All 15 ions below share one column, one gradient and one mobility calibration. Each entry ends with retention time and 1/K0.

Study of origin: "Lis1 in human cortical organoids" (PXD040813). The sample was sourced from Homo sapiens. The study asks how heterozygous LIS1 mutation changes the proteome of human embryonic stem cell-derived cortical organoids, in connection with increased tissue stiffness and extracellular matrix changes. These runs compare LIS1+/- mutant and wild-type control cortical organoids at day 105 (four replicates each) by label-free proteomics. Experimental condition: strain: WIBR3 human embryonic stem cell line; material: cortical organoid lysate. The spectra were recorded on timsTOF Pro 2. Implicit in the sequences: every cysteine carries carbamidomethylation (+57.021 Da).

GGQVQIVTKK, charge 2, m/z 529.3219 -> 1/K0 0.854, RT 7.3 min
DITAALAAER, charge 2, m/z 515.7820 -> 1/K0 0.835, RT 41.5 min
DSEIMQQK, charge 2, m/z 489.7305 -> 1/K0 0.801, RT 10.0 min
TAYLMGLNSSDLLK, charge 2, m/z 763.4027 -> 1/K0 0.996, RT 65.3 min
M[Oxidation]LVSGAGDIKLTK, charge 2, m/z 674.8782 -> 1/K0 0.967, RT 32.7 min
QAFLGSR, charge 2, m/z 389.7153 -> 1/K0 0.742, RT 15.6 min
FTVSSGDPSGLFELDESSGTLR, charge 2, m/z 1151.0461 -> 1/K0 1.179, RT 70.2 min
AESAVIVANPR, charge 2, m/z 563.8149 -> 1/K0 0.876, RT 22.6 min
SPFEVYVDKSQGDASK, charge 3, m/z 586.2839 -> 1/K0 0.839, RT 34.5 min
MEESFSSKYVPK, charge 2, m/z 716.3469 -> 1/K0 0.997, RT 29.5 min
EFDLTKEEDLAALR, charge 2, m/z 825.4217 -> 1/K0 1.038, RT 57.4 min
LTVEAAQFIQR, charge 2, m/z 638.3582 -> 1/K0 0.891, RT 49.5 min
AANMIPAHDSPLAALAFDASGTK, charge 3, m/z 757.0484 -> 1/K0 0.979, RT 65.2 min
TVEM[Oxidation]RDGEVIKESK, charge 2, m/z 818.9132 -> 1/K0 0.984, RT 8.8 min
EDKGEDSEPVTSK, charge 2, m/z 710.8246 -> 1/K0 0.927, RT 3.5 min